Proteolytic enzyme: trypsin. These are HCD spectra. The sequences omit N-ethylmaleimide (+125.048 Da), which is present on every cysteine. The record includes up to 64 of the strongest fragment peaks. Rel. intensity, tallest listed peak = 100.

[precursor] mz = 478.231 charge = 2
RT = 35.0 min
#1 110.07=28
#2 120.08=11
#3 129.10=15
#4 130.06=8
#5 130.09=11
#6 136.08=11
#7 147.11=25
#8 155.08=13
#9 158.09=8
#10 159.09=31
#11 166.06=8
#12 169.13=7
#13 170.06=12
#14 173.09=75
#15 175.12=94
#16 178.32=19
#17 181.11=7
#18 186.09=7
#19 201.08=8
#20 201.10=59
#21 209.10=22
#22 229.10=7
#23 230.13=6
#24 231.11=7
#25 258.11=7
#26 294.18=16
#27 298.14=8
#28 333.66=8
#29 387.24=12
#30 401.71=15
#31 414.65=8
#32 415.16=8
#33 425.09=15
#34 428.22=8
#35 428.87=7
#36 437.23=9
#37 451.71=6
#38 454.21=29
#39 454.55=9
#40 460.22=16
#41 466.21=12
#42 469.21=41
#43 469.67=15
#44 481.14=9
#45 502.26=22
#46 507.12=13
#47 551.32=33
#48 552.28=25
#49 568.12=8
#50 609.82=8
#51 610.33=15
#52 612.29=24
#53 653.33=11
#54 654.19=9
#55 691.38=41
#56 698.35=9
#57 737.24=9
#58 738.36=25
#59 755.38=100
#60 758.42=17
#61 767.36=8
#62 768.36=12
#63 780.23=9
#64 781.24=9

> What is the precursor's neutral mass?
(m/z − 1.00728) × 2 = 954.447 Da.

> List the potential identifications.
AEGM(ox)GSLFK - 0.99

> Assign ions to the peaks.
120.08 [Imm-F] | 129.10 [y1-18] | 130.09 [y1-17] | 147.11 [y1] | 173.09 [a2] | 258.11 [b3] | 294.18 [y2] | 551.32 [y5] | 691.38 [y7-64] | 698.35 [y6] | 738.36 [y7-17] | 755.38 [y7]

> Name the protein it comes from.
ADP/ATP translocase (Rt10032_c19g6129, A0A511KP11, Rhodotorula toruloides), residues 268 to 276; it is shared, with other genes numbering 2.

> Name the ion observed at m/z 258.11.
m/z 258.11 is assigned as b3, that is, the first 3 residues (AEG), charge 1+.